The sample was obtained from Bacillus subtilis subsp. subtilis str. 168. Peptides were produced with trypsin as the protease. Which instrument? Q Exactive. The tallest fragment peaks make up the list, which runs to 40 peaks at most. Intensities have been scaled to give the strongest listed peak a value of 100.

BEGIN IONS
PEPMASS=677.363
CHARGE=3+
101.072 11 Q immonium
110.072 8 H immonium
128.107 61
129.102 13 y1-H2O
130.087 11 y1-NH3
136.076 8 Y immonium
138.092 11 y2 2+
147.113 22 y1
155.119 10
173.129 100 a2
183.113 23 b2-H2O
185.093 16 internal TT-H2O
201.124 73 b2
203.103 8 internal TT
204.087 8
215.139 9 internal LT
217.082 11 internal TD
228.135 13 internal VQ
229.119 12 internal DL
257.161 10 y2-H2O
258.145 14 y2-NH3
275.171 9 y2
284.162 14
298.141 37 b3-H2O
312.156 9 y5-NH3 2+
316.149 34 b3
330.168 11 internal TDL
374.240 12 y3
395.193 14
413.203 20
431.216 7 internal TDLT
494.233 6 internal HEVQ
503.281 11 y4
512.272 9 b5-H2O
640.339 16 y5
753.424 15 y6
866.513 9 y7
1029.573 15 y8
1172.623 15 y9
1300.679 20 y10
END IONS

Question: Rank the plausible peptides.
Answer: VTDLTTVQE(+14.02)YLLHEVQK
Estimated confidence: 0.90

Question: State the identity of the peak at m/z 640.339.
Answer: m/z 640.339: y5, the last 5 residues (HEVQK), charge 1+.

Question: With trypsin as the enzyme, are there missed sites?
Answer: No site was missed.